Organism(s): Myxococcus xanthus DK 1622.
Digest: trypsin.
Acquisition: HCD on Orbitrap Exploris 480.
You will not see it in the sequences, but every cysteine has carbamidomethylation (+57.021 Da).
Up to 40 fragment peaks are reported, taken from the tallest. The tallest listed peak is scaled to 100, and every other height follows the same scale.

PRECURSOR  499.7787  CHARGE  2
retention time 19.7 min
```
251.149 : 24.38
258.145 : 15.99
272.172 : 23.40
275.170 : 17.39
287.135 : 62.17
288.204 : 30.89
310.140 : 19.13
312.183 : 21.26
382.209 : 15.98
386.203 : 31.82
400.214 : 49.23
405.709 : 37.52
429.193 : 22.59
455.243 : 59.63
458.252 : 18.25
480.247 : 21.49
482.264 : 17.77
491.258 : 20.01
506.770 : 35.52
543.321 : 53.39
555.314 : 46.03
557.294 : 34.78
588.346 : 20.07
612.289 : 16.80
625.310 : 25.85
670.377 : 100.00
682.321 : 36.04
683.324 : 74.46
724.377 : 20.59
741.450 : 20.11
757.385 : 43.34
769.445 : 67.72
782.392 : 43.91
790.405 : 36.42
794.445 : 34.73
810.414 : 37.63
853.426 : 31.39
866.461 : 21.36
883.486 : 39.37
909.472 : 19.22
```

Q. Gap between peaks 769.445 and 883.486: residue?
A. The spacing of 114.041 matches asparagine (N), whose residue mass is 114.043.

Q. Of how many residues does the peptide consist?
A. The peptide is 9 residues long.

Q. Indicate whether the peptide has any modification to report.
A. None.

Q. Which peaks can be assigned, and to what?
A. 557.294 (b(5)+); 670.377 (b(6)+); 769.445 (b(7)+); 883.486 (b(8)+); 853.426 (y(8)-NH3+); 866.461 (b(8)-NH3+); 741.450 (a(7)+)

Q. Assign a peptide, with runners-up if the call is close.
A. KLADEIVNP (99%)

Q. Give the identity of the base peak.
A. The ion b(6)+ gives the peak at m/z 670.377; it corresponds to the first 6 residues (KLADEI), charge 1+.

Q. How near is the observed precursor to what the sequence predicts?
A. Referenced to the computed m/z of 499.7795, the error is -1.6 ppm.

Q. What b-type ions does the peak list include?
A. b5, b6, b7 and b8.

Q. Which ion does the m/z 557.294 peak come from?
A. The peak at m/z 557.294 is b(5)+: the first 5 residues (KLADE), charge 1+.